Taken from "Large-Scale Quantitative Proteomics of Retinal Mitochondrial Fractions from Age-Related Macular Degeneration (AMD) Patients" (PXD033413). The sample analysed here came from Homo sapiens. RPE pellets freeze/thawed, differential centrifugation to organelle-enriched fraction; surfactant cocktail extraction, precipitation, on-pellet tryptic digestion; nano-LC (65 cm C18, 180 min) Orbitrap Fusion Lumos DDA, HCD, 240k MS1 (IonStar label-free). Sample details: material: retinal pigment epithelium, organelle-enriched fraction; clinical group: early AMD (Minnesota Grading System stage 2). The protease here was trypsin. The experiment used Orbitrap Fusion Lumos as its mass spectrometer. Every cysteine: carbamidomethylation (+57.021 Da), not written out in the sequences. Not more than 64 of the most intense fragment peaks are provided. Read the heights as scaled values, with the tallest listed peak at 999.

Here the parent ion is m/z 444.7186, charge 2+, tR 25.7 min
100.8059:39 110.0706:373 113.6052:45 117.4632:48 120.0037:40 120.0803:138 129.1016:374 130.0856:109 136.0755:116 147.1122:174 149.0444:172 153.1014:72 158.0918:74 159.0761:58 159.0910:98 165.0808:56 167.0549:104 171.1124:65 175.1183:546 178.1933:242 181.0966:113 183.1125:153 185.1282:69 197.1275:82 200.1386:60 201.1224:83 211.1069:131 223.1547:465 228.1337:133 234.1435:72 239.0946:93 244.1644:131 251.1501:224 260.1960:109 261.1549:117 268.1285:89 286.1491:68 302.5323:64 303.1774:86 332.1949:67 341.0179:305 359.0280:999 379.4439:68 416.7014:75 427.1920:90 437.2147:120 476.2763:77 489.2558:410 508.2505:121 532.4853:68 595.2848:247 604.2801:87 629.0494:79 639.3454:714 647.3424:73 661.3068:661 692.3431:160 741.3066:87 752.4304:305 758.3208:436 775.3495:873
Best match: INGDWQR - 99%
PTMs: none | Mass error: -2.6 ppm | Cleavages seen: 6 of 6 | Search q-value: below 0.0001 | Taxon: Homo sapiens | Precursor neutral mass: 887.423 Da | Order not shown by the fragments: none
Explained peaks: 175.12 y_1 | 303.18 y_2 | 489.26 y_3 | 604.28 y_4 | 661.31 y_5 | 775.35 y_6 | 228.13 b_2 | 158.09 y_1-NH3 | 286.15 y_2-NH3 | 758.32 y_6-NH3 | 211.11 b_2-NH3 | 268.13 b_3-NH3 | 200.14 a_2 | 159.09 immonium W